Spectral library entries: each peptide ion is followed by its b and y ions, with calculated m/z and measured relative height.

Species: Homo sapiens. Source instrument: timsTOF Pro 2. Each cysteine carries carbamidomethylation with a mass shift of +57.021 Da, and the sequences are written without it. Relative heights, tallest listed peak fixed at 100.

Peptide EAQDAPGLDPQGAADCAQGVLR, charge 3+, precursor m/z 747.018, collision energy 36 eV
pico 322.1979 intens. 43 [y6^2], pico 329.1456 intens. 39 [b3],
pico 387.2714 intens. 37 [y3], pico 444.1725 intens. 48 [b4],
pico 444.2929 intens. 34 [y4], pico 495.2453 intens. 58 [y9^2],
pico 515.2096 intens. 100 [b5], pico 530.7639 intens. 48 [y10^2],
pico 559.2746 intens. 49 [y11^2], pico 572.3515 intens. 73 [y5],
pico 612.2624 intens. 29 [b6], pico 643.3886 intens. 20 [y6],
pico 669.2839 intens. 64 [b7], pico 671.8303 intens. 96 [y13^2],
pico 729.3437 intens. 34 [y14^2], pico 782.3679 intens. 33 [b8],
pico 803.4193 intens. 49 [y7], pico 862.9229 intens. 5 [y17^2],
pico 897.3948 intens. 41 [b9], pico 918.4462 intens. 41 [y8],
pico 989.4833 intens. 41 [y9], pico 1060.5204 intens. 19 [y10],
pico 1117.5419 intens. 27 [y11], pico 1179.5277 intens. 26 [b12],
pico 1321.6019 intens. 25 [b14]

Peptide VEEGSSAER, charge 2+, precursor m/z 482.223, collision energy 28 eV
pico 304.1616 intens. 41 [y2], pico 415.1823 intens. 100 [b4],
pico 589.2464 intens. 31 [b6], pico 606.2842 intens. 42 [y6],
pico 735.3268 intens. 57 [y7]

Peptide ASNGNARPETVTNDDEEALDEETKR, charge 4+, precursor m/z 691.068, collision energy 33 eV
pico 330.1408 intens. 44 [b4], pico 331.6770 intens. 67 [y5^2],
pico 389.1905 intens. 14 [y6^2], pico 445.7325 intens. 47 [y7^2],
pico 481.2511 intens. 100 [y8^2], pico 533.3042 intens. 30 [y4],
pico 545.7724 intens. 75 [y9^2], pico 610.2937 intens. 93 [y10^2],
pico 656.8157 intens. 43 [b13^2], pico 662.3468 intens. 32 [y5],
pico 667.8071 intens. 39 [y11^2], pico 671.3220 intens. 27 [b7],
pico 725.3206 intens. 28 [y12^2], pico 771.8426 intens. 64 [b15^2],
pico 777.3737 intens. 65 [y6], pico 782.3421 intens. 66 [y13^2],
pico 832.8659 intens. 94 [y14^2], pico 882.4001 intens. 41 [y15^2],
pico 890.4578 intens. 76 [y7], pico 897.4173 intens. 77 [b9],
pico 932.9240 intens. 59 [y16^2], pico 961.4949 intens. 42 [y8],
pico 998.4650 intens. 22 [b10], pico 1090.5375 intens. 23 [y9],
pico 1097.5334 intens. 27 [b11], pico 1216.5623 intens. 28 [y21^2],
pico 1219.5801 intens. 40 [y10], pico 1449.6340 intens. 27 [y12]

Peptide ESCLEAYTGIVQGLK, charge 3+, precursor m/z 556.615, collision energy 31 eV
pico 377.1125 intens. 79 [b3], pico 445.2769 intens. 81 [y4],
pico 544.3453 intens. 46 [y5], pico 690.2763 intens. 94 [b6],
pico 714.4509 intens. 100 [y7], pico 815.4985 intens. 87 [y8]

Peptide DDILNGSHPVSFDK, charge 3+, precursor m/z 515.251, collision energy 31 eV
pico 231.0612 intens. 35 [b2], pico 262.1397 intens. 47 [y2],
pico 344.1452 intens. 38 [b3], pico 409.2082 intens. 68 [y3],
pico 415.2138 intens. 44 [y7^2], pico 458.7298 intens. 11 [y8^2],
pico 487.2405 intens. 59 [y9^2], pico 496.2402 intens. 78 [y4],
pico 544.2620 intens. 100 [y10^2], pico 595.3086 intens. 20 [y5],
pico 600.8040 intens. 41 [y11^2], pico 657.3461 intens. 39 [y12^2],
pico 692.3614 intens. 62 [y6], pico 829.4203 intens. 17 [y7],
pico 916.4523 intens. 26 [y8], pico 973.4738 intens. 52 [y9],
pico 1087.5167 intens. 28 [y10], pico 1200.6007 intens. 27 [y11]

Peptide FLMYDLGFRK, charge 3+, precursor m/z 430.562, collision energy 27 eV
pico 261.1598 intens. 53 [b2], pico 449.7427 intens. 95 [y7^2],
pico 507.3038 intens. 54 [y4], pico 515.2629 intens. 81 [y8^2],
pico 555.2635 intens. 100 [b4], pico 620.3879 intens. 97 [y5],
pico 670.2905 intens. 37 [b5], pico 735.4148 intens. 69 [y6],
pico 898.4781 intens. 89 [y7], pico 1029.5186 intens. 31 [y8]

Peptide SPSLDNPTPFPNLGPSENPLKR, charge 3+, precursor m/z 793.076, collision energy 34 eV
pico 499.2749 intens. 84 [y9^2], pico 513.3508 intens. 67 [y4],
pico 614.2780 intens. 100 [b6], pico 783.4254 intens. 78 [y14^2],
pico 882.4756 intens. 82 [y16^2], pico 940.5211 intens. 34 [y8],
pico 997.5425 intens. 63 [y9], pico 1056.4996 intens. 42 [b10],
pico 1097.0686 intens. 77 [y20^2], pico 1321.7223 intens. 6 [y12]

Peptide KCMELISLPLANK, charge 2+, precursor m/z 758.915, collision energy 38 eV
pico 261.1557 intens. 100 [y2], pico 420.1734 intens. 63 [b3],
pico 542.3297 intens. 89 [y5], pico 655.4138 intens. 68 [y6],
pico 662.3000 intens. 62 [b5], pico 742.4457 intens. 82 [y7],
pico 855.5298 intens. 42 [y8], pico 862.4161 intens. 89 [b7],
pico 968.6139 intens. 30 [y9], pico 975.5002 intens. 59 [b8],
pico 1097.6565 intens. 51 [y10], pico 1388.7277 intens. 35 [y12]

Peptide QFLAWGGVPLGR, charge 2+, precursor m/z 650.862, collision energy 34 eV
pico 276.1343 intens. 85 [b2], pico 442.2773 intens. 47 [y4],
pico 460.2554 intens. 44 [b4], pico 598.3671 intens. 73 [y6],
pico 646.3348 intens. 40 [b5], pico 655.3886 intens. 100 [y7],
pico 841.4679 intens. 59 [y8], pico 859.4461 intens. 34 [b8],
pico 912.5050 intens. 52 [y9]

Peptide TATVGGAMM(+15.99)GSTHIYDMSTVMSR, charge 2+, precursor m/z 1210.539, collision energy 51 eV
pico 393.1915 intens. 100 [y3], pico 811.3801 intens. 54 [y7],
pico 893.3856 intens. 49 [b10], pico 1089.4703 intens. 54 [y9],
pico 1202.5544 intens. 71 [y10], pico 1584.7145 intens. 64 [y14]

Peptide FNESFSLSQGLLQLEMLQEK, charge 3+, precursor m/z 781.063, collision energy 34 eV
pico 566.3076 intens. 93 [y9^2], pico 648.3385 intens. 67 [y5],
pico 712.2937 intens. 57 [b6], pico 1018.5237 intens. 100 [y8],
pico 1131.6078 intens. 36 [y9], pico 1210.5739 intens. 63 [b11],
pico 1323.6580 intens. 44 [b12]

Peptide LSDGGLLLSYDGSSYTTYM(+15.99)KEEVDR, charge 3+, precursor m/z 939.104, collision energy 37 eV
pico 373.1718 intens. 26 [b4], pico 430.1932 intens. 26 [b5],
pico 518.2569 intens. 46 [y4], pico 543.2773 intens. 68 [b6],
pico 644.2979 intens. 31 [y10^2], pico 647.2995 intens. 22 [y5],
pico 656.3614 intens. 100 [b7], pico 769.4454 intens. 94 [b8],
pico 841.3723 intens. 45 [y14^2], pico 856.4775 intens. 39 [b9],
pico 898.8858 intens. 34 [y15^2], pico 922.4299 intens. 19 [y7],
pico 980.4175 intens. 48 [y16^2], pico 1019.5408 intens. 20 [b10],
pico 1023.9335 intens. 84 [y17^2], pico 1080.4755 intens. 44 [y18^2],
pico 1085.4932 intens. 14 [y8], pico 1134.5677 intens. 39 [b11],
pico 1137.0176 intens. 31 [y19^2], pico 1186.5409 intens. 21 [y9],
pico 1193.5596 intens. 16 [y20^2], pico 1222.0703 intens. 36 [y21^2],
pico 1287.5885 intens. 13 [y10], pico 1450.6519 intens. 15 [y11]